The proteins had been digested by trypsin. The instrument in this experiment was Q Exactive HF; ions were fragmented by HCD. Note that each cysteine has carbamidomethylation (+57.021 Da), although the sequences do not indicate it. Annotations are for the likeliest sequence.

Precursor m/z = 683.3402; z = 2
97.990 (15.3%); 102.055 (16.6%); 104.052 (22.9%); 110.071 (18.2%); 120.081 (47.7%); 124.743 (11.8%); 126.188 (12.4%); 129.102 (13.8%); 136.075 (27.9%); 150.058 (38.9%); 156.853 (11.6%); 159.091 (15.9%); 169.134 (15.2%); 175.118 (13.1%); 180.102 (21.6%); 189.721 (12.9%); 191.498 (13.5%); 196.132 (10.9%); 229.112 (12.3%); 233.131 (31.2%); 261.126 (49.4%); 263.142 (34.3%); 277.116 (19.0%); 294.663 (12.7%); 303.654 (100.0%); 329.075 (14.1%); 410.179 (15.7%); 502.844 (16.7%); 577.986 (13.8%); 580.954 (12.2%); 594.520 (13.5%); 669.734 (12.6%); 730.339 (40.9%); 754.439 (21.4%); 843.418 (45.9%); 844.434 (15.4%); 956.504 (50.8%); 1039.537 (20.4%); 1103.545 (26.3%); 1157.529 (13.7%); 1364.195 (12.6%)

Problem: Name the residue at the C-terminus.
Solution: M = methionine.

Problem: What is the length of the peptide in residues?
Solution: 11 residues long.

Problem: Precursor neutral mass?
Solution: It comes to 1364.666 Da, via (m/z − 1.00728) × 2.

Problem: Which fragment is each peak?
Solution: 150.06 y_1, 263.14 y_2, 410.18 y_3, 730.34 b_6, 843.42 b_7, 956.50 b_8, 1103.55 b_9, 1039.54 b_9-64, 102.06 E immonium, 104.05 M immonium

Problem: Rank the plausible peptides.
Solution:
- SDLREEILM[+15.9949]LM [99%]

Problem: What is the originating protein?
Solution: Small ribosomal subunit protein mS39 (PTCD3, Q96EY7, Homo sapiens), residues 525 to 535.